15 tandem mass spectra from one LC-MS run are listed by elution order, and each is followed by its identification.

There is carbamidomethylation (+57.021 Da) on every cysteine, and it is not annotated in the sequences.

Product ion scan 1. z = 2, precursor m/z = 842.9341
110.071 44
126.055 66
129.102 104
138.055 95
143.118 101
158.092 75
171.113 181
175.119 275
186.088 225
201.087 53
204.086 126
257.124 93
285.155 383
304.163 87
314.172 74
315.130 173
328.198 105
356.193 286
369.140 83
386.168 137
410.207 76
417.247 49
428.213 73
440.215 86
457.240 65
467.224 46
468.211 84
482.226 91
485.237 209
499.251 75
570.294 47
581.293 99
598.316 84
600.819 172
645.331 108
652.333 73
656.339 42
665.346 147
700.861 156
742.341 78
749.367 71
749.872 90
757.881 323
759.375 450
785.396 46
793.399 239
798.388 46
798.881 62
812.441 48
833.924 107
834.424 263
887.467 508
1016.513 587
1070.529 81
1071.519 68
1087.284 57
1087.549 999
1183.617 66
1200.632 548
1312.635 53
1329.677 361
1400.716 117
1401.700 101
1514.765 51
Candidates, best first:
- VANAELAEKNNNLER, 0.99
Chemical formula: C69H117N23O26
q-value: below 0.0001
From protein: Paramyosin (DPMN_112278, A0A9D4QQI0)
Peak annotations: 143.118 (a2), 158.092 (y1-NH3), 171.113 (b2), 175.119 (y1), 186.088 (int. AN), 201.087 (int. AE), 257.124 (int. ANA), 285.155 (b3), 304.163 (y2), 314.172 (int. AEL), 315.130 (int. NAE), 328.198 (a4), 356.193 (b4), 386.168 (int. ANAE), 417.247 (y3), 428.213 (int. NAEL), 457.240 (a5), 467.224 (b5-H2O), 468.211 (b5-NH3), 485.237 (b5), 581.293 (b6-NH3), 598.316 (b6), 600.819 (y10++), 645.331 (y5), 652.333 (b7-NH3), 656.339 (y11-H2O++), 665.346 (y11++), 700.861 (y12++), 742.341 (y6-NH3), 749.367 (y13-NH3++), 749.872 (y13-NH3++ 13C), 757.881 (y13++), 759.375 (y6), 793.399 (y14++), 833.924 (precursor-H2O++), 834.424 (precursor-NH3++), 887.467 (y7), 1016.513 (y8), 1070.529 (y9-NH3), 1087.549 (y9), 1183.617 (y10-NH3), 1200.632 (y10), 1312.635 (y11-NH3), 1329.677 (y11), 1400.716 (y12), 1514.765 (y13)

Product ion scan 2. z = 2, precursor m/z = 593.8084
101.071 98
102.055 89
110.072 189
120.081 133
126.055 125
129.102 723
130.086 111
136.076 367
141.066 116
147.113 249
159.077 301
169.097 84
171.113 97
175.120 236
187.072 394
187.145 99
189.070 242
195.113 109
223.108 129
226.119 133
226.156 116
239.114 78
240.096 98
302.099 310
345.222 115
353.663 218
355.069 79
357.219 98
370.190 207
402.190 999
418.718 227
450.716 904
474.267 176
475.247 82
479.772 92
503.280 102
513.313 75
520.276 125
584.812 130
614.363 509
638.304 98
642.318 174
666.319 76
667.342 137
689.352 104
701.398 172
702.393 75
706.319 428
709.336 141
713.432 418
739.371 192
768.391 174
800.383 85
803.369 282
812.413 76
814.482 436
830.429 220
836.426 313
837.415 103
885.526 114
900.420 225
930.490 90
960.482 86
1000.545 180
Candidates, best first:
- QQLQADLQDK, 0.90
Chemical formula: C49H83N15O19
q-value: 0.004
From protein: Tektin (DPMN_082894, A0A9D3Y8C2)
Peak annotations: 101.071 (a1), 129.102 (y1-H2O), 130.086 (y1-NH3), 147.113 (y1), 239.114 (b2-H2O), 240.096 (b2-NH3), 503.280 (y4), 584.812 (precursor-H2O++), 666.319 (b6-H2O), 689.352 (y6), 800.383 (y7-NH3), 930.490 (y8)

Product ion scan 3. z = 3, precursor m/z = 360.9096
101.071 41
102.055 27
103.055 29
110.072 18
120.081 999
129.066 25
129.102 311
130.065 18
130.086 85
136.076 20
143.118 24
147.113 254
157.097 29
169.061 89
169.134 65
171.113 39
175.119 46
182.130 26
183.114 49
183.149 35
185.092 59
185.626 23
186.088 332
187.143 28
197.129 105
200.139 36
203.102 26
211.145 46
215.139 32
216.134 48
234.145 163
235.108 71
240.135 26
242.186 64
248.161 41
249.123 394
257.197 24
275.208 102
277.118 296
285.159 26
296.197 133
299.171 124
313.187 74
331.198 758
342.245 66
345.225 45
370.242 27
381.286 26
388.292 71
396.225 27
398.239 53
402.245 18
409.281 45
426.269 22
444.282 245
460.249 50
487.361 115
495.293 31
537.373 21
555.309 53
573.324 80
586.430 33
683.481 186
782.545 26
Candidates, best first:
- LGQVPVVLKK, 0.99
Chemical formula: C51H93N13O12
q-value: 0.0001
From protein: Lambda-crystallin (DPMN_103204, A0A9D4JZZ4)
Peak annotations: 101.071 (immonium Q), 129.102 (y1-H2O), 130.086 (y1-NH3), 143.118 (a2), 147.113 (y1), 171.113 (b2), 257.197 (y2-H2O), 275.208 (y2), 299.171 (b3), 342.245 (y6++), 388.292 (y3), 398.239 (b4), 487.361 (y4), 495.293 (b5), 586.430 (y5), 683.481 (y6), 782.545 (y7)

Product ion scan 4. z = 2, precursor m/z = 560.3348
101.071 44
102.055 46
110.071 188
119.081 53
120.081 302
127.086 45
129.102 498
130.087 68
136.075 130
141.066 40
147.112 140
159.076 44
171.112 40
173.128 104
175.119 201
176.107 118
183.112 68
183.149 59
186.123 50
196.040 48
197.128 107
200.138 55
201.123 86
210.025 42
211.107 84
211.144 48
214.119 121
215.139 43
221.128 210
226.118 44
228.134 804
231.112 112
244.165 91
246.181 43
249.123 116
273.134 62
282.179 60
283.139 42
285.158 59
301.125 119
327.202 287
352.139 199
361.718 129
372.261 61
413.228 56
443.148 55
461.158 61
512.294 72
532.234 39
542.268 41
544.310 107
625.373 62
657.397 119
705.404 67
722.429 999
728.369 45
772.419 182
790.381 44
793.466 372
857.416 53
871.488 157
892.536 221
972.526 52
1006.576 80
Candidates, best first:
- INVAPLVTHR, 0.99
Chemical formula: C50H86N16O13
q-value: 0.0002
From protein: Sorbitol dehydrogenase (DPMN_051094, A0A9D4HMZ2)
Peak annotations: 110.071 (immonium H), 171.112 (int. VA), 173.128 (int. VT-CO), 175.119 (y1), 183.112 (int. VT-H2O), 183.149 (int. PL-CO), 186.123 (int. NV-CO), 200.138 (a2), 201.123 (int. VT), 211.107 (b2-NH3), 211.144 (int. PL), 214.119 (int. NV), 228.134 (b2), 282.179 (int. APL), 327.202 (b3), 361.718 (y6++), 413.228 (y3), 512.294 (y4), 625.373 (y5), 705.404 (y6-NH3), 722.429 (y6), 793.466 (y7), 892.536 (y8), 1006.576 (y9)
Looks chimeric with: FTVDLGDKPK (2+, m/z 560.31): 147.112 (y1), 244.165 (y2), 249.123 (b2), 372.261 (y3), 544.310 (y5), 772.419 (y7), 871.488 (y8)

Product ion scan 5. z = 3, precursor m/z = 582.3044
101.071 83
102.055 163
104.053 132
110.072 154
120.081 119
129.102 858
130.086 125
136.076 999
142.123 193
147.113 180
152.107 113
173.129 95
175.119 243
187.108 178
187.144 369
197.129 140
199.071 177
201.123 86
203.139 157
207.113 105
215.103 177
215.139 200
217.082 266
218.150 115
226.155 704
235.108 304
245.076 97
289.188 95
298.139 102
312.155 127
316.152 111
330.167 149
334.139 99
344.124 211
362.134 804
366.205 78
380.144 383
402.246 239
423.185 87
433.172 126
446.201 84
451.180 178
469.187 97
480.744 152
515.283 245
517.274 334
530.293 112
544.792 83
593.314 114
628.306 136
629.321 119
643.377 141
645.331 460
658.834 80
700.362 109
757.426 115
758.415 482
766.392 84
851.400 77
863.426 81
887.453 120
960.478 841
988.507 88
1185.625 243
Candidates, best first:
- KNLSSINTELQDVQR, 0.90
Chemical formula: C72H125N23O27
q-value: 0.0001
From protein: Vesicle-trafficking protein SEC22b (DPMN_148282, A0A9D4FBK0)
Peak annotations: 101.071 (immonium Q), 102.055 (immonium E), 175.119 (y1), 402.246 (y3), 517.274 (y4), 530.293 (b5), 628.306 (y5-NH3), 643.377 (b6), 645.331 (y5), 757.426 (b7), 758.415 (y6), 887.453 (y7), 988.507 (y8)

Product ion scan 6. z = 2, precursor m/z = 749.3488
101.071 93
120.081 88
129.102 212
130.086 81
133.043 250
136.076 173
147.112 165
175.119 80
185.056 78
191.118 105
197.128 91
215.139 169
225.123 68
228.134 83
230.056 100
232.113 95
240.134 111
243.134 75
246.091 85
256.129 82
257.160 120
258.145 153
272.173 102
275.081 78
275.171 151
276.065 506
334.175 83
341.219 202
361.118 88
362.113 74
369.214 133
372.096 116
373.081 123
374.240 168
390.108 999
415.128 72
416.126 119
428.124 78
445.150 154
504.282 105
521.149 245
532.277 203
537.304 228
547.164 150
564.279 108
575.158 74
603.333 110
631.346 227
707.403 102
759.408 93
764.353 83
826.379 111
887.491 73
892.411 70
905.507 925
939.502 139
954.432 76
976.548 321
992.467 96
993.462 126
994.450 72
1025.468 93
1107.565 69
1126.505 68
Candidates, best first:
- ELETAQFDSQAMK, 0.90
Chemical formula: C63H100N16O24S
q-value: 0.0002
From protein: Lipid scramblase CLPTM1L (DPMN_057495, A0A9D4C0A5)
Peak annotations: 101.071 (immonium Q), 120.081 (immonium F), 129.102 (y1-H2O), 130.086 (y1-NH3), 147.112 (y1), 215.139 (a2), 225.123 (b2-H2O), 243.134 (b2), 564.279 (y5), 826.379 (y7), 954.432 (y8), 1025.468 (y9)

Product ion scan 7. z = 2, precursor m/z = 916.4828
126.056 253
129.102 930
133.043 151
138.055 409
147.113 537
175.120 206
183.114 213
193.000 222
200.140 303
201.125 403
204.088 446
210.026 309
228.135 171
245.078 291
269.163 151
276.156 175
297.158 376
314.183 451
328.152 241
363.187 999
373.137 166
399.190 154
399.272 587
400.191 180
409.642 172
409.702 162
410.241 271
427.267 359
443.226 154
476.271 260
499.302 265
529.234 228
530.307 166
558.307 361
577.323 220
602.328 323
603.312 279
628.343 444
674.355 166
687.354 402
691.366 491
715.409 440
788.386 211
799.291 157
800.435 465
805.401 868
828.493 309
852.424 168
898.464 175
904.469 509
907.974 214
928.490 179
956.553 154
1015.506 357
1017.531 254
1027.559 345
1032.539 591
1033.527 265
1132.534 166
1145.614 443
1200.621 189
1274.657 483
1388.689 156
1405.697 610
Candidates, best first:
- KANIMEIQVNGGTISEK, 0.99
Chemical formula: C77H134N22O27S
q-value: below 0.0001
From protein: Ribosomal protein L3 (DPMN_024036, A0A9D4LP06)
Peak annotations: 129.102 (y1-H2O), 147.113 (y1), 183.114 (b2-NH3), 200.140 (b2), 201.125 (int. IS), 228.135 (int. NI), 276.156 (y2), 297.158 (b3-NH3), 314.183 (b3), 363.187 (y3), 399.272 (a4), 410.241 (b4-NH3), 427.267 (b4), 476.271 (y4), 558.307 (b5), 577.323 (y5), 687.354 (b6), 691.366 (y7), 788.386 (y8-NH3), 800.435 (b7), 805.401 (y8), 852.424 (y16++), 904.469 (y9), 907.974 (precursor-NH3++), 928.490 (b8), 1015.506 (y10-NH3), 1027.559 (b9), 1032.539 (y10), 1145.614 (y11), 1274.657 (y12), 1388.689 (y13-NH3), 1405.697 (y13)

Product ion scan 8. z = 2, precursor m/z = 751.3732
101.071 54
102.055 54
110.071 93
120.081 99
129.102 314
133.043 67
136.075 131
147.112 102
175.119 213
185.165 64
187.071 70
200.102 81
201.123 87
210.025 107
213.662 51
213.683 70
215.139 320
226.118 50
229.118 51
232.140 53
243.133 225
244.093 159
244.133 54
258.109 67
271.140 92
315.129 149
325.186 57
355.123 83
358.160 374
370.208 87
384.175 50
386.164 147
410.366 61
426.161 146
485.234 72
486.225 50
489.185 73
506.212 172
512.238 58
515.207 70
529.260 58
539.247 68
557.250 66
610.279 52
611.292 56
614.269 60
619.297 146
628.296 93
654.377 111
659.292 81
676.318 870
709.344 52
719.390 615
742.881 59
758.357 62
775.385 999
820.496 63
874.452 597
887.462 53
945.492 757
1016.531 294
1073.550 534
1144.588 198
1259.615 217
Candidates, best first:
- LEDAGAAVVGLNCGR, 0.99
Chemical formula: C61H104N20O22S
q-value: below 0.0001
From protein: Hcy-binding domain-containing protein (DPMN_160246, A0A9D4INK9)
Peak annotations: 102.055 (immonium E), 133.043 (immonium C(cam)), 175.119 (y1), 187.071 (int. DA), 200.102 (int. AGA), 215.139 (a2), 232.140 (y2), 243.133 (b2), 244.093 (int. DAG), 271.140 (int. AGAA), 315.129 (int. DAGA), 358.160 (b3), 486.225 (b5), 489.185 (y4-NH3), 506.212 (y4), 529.260 (a6), 539.247 (b6-H2O), 557.250 (b6), 610.279 (b7-H2O), 619.297 (y5), 628.296 (b7), 659.292 (y6-NH3), 676.318 (y6), 709.344 (b8-H2O), 758.357 (y7-NH3), 775.385 (y7), 874.452 (y8), 945.492 (y9), 1016.531 (y10), 1073.550 (y11), 1144.588 (y12), 1259.615 (y13)

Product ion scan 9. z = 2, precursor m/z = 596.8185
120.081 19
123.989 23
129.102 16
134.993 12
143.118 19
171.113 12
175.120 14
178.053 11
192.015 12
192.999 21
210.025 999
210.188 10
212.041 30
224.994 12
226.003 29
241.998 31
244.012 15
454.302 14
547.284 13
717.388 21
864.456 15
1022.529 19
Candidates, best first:
- AVGTFGLSGLDR, 0.90
Chemical formula: C52H85N15O17
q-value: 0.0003
From protein: WASH complex subunit strumpellin (DPMN_091660, A0A9D4L0X5)
Peak annotations: 120.081 (immonium F), 143.118 (a2), 171.113 (b2), 175.120 (y1), 547.284 (y5), 717.388 (y7), 864.456 (y8), 1022.529 (y10)

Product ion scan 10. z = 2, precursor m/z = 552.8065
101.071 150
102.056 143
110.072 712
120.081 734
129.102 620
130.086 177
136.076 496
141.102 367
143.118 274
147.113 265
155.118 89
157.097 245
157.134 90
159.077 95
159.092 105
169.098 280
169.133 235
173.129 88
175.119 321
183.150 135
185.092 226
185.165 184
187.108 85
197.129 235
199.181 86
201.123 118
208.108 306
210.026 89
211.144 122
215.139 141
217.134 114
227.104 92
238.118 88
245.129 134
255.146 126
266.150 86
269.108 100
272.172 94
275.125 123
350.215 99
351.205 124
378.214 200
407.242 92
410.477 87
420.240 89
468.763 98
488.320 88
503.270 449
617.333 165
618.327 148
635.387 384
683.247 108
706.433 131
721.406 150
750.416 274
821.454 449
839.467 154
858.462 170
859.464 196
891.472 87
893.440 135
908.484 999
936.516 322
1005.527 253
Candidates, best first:
- VPSADFLLSR, 0.99
Chemical formula: C50H81N13O15
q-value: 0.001
From protein: Methyltransferase domain-containing protein (DPMN_032389, A0A9D4M1N5)
Peak annotations: 120.081 (immonium F), 169.133 (a2), 175.119 (y1), 197.129 (b2), 266.150 (b3-H2O), 488.320 (y4), 503.270 (y9++), 635.387 (y5), 750.416 (y6), 821.454 (y7), 908.484 (y8), 1005.527 (y9)

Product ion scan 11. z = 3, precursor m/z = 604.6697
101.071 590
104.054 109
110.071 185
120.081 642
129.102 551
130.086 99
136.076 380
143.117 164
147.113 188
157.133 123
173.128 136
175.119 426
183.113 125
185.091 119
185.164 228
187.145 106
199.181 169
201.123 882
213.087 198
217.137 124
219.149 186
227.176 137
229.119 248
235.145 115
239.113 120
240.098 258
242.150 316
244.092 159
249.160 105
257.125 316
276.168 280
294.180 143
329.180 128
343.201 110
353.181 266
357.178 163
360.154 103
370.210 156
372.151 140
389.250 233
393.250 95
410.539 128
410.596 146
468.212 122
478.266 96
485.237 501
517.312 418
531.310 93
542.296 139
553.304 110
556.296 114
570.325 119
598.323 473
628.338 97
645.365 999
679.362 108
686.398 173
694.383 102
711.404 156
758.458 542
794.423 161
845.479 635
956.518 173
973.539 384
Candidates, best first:
- LDQQLLQQSIQQITR, 0.99
Chemical formula: C77H134N24O26
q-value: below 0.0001
From protein: Armadillo repeat-containing protein 4 (DPMN_123725, A0A9D4GY17)
Peak annotations: 101.071 (immonium Q), 175.119 (y1), 199.181 (int. LL-CO), 201.123 (a2), 227.176 (int. LL), 229.119 (b2), 242.150 (int. QL), 244.092 (int. DQ), 257.125 (int. QQ), 276.168 (y2), 329.180 (a3), 357.178 (b3), 370.210 (int. QQL), 372.151 (int. DQQ), 389.250 (y3), 468.212 (b4-NH3), 478.266 (y8-H2O++), 485.237 (b4), 517.312 (y4), 542.296 (y9-H2O++), 570.325 (a5), 598.323 (b5), 628.338 (y5-NH3), 645.365 (y5), 694.383 (b6-NH3), 711.404 (b6), 758.458 (y6), 845.479 (y7), 956.518 (y8-NH3), 973.539 (y8)

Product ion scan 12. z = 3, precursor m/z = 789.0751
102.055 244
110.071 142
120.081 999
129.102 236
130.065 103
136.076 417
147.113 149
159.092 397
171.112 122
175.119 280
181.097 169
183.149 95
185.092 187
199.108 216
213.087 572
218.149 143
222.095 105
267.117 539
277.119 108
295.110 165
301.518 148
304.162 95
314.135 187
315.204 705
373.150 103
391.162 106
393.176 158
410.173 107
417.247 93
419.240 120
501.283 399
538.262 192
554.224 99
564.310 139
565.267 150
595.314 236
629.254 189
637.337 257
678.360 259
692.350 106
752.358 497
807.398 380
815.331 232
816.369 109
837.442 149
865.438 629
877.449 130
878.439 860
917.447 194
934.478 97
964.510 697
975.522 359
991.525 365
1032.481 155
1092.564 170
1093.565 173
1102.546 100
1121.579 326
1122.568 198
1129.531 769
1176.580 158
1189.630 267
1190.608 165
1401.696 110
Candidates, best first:
- SAELHVDIVPDPTLAENFIER, 0.99
Chemical formula: C105H165N27O35
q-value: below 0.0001
From protein: Dynein intermediate chain 3, ciliary (DPMN_181571, A0A9D4DEQ3)
Peak annotations: 102.055 (immonium E), 110.071 (immonium H), 120.081 (immonium F), 171.112 (int. PT-CO), 175.119 (y1), 181.097 (int. PT-H2O), 185.092 (int. PD-CO), 199.108 (int. PT), 213.087 (int. PD), 304.162 (y2), 314.135 (int. DPT), 373.150 (int. ENF-H2O), 391.162 (int. ENF), 417.247 (y3), 538.262 (b5), 564.310 (y4), 595.314 (y10++), 637.337 (b6), 678.360 (y5), 692.350 (y12-H2O++), 752.358 (b7), 807.398 (y6), 837.442 (a8), 865.438 (b8), 878.439 (y7), 964.510 (b9), 991.525 (y8), 1092.564 (y9), 1093.565 (y9 13C), 1176.580 (b11), 1189.630 (y10), 1401.696 (y12)

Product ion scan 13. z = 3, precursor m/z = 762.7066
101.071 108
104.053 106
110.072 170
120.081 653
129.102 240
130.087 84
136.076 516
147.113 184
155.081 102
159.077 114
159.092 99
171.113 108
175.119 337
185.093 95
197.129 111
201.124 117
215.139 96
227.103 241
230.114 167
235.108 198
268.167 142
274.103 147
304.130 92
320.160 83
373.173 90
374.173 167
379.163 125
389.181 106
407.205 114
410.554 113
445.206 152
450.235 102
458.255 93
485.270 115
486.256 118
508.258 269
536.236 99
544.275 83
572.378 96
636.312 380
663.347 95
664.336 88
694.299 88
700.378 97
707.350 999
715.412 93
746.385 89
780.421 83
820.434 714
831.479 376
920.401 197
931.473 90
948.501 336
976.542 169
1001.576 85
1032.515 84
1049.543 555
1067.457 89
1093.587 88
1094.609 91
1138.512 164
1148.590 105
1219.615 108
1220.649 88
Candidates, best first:
- ASYGVTDPEFAVTQLAQTTMR, 0.99
Chemical formula: C99H156N26O34S
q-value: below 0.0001
From protein: Band 7 domain-containing protein (DPMN_116482, A0A9D4KNN3)
Peak annotations: 101.071 (immonium Q), 104.053 (immonium M), 120.081 (immonium F), 136.076 (immonium Y), 159.077 (b2), 171.113 (int. AV), 175.119 (y1), 201.124 (int. VT), 227.103 (int. PE), 230.114 (int. TQ), 304.130 (b3-H2O), 320.160 (int. YGV), 373.173 (int. GVTD), 374.173 (int. PEF), 379.163 (b4), 407.205 (y3), 445.206 (int. PEFA), 508.258 (y4), 544.275 (int. PEFAV), 636.312 (y5), 694.299 (b7), 707.350 (y6), 820.434 (y7), 920.401 (b9), 931.473 (y8-NH3), 948.501 (y8), 1032.515 (y9-NH3), 1049.543 (y9), 1067.457 (b10), 1138.512 (b11), 1148.590 (y10)

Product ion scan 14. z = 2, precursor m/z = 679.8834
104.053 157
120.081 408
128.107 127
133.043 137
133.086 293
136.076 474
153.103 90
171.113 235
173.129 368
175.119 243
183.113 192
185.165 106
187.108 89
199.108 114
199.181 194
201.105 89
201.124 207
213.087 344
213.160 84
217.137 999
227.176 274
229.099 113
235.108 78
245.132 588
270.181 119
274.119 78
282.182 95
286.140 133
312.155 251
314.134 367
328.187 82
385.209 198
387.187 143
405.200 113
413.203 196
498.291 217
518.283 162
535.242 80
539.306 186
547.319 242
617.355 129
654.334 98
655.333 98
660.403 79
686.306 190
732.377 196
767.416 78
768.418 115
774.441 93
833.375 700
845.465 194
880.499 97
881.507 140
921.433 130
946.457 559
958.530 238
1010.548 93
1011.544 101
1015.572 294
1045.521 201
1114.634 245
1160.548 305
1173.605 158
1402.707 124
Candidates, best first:
- MLVGLIDIIDEK, 0.99
Chemical formula: C61H107N13O19S
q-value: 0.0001
From protein: N-acetyltransferase domain-containing protein (DPMN_172686, A0A9D4E2R4)
Peak annotations: 104.053 (immonium M), 217.137 (a2), 245.132 (b2), 270.181 (int. LVG), 617.355 (y5), 732.377 (y6), 845.465 (y7), 958.530 (y8), 1015.572 (y9), 1114.634 (y10)

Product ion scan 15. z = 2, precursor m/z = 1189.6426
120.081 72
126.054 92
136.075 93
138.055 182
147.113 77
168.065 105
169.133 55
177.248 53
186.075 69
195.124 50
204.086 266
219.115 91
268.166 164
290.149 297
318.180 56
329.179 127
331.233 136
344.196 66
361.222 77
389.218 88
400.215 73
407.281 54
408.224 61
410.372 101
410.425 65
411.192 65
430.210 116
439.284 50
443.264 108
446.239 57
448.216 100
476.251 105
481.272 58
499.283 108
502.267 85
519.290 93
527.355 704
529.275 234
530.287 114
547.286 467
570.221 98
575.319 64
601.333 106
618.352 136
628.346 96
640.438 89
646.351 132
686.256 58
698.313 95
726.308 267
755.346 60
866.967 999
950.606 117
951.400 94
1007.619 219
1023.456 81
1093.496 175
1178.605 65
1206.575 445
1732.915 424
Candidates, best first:
- AFAVTGVPPDEMGVGPAAAIPVALK, 0.90
Chemical formula: C109H176N26O31S
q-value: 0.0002
Peak annotations: 120.081 (immonium F), 147.113 (y1), 219.115 (b2), 268.166 (int. PVA), 290.149 (b3), 318.180 (int. FAV), 329.179 (int. AVTG), 331.233 (y3), 361.222 (a4), 389.218 (b4), 519.290 (a6), 527.355 (y5), 529.275 (b6-H2O), 547.286 (b6), 570.221 (int. PPDEM), 628.346 (b7-H2O), 640.438 (y6), 646.351 (b7), 866.967 (y18++), 950.606 (y10), 1007.619 (y11), 1732.915 (y18)

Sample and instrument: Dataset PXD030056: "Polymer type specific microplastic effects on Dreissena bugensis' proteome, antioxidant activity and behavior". Origin (species): Dreissena rostriformis bugensis. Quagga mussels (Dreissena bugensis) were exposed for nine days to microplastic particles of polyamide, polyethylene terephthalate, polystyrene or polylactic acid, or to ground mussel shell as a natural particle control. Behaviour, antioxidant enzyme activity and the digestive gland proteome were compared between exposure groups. Sample conditions: material: digestive gland. Protein cleavage by trypsin. Instrument | Q Exactive HF-X.